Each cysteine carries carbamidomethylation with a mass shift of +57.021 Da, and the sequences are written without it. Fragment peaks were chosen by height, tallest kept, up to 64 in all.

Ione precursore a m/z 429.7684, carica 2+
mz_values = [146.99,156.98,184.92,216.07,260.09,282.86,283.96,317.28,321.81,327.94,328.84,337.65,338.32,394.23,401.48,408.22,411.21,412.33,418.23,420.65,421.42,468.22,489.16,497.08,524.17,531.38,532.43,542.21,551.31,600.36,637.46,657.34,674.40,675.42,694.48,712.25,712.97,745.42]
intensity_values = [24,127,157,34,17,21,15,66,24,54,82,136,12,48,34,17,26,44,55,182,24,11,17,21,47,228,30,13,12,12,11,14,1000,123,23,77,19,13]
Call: ALE[Methyl]LTGLK
Posterior probability: 90%
Modified residues: methylation on E3
Formula: C39H71N9O12
Backbone bonds with an ion: 6 of 7
Taxon: Homo sapiens
Observed mass: 857.522 Da
Matched peaks:
146.99,y1
156.98,a2
184.92,b2
317.28,y3
327.94,b3
328.84,y6-18^2+
337.65,y6^2+
394.23,y7^2+
418.23,y4
420.65,p-18^2+
524.17,b5-18
531.38,y5
532.43,y5 isotope
674.40,y6
675.42,y6 isotope
694.48,b7-18
712.25,b7

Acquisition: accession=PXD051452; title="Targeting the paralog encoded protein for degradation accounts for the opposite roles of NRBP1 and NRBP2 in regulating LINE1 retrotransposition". The sample comes from Homo sapiens. Conditions of this sample: strain: MCF-7; material: cells; extract: immunoprecipitate, in-gel trypsin digest. Digestion enzyme: trypsin. MS2 resolution: low (0.5 m/z tolerance).